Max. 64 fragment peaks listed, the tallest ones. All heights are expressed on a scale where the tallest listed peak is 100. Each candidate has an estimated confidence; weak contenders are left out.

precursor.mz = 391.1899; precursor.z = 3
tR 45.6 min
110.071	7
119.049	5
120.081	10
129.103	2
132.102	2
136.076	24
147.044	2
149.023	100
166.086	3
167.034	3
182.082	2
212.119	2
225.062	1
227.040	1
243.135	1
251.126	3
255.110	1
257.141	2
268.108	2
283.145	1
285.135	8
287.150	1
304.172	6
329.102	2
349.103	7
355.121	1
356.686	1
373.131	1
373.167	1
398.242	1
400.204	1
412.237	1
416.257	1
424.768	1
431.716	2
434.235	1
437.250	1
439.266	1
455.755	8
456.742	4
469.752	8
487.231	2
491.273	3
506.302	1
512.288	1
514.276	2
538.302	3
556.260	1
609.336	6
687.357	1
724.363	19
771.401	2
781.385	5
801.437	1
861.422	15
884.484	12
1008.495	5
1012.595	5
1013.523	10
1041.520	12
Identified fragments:
y1 182.08
y3 437.25
y4 538.30
y5 609.34
y6 724.36
y7 861.42
y8 1008.50
b8-NH3++ 487.23
a2 283.15
immonium H 110.07
immonium F 120.08
immonium Y 136.08
Peptide candidates:
- YFHDATRVY [very high, 99%]
Mods: none; Formula: C55H74N14O15; Intensity explained: 28%; Cleavages seen: 7 of 8; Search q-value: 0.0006; Source protein: Aurora kinase A (AURKA, O14965); Position in protein: 199-207; Organism: Homo sapiens

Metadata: Sample species: Homo sapiens. Experimental condition: material: primary tumor tissue (colon); clinical group: colorectal adenocarcinoma; extract: HLA class I peptides (W6/32 immunoprecipitation). Digestion protocol: none (no protease). The instrument used was Orbitrap Ascend.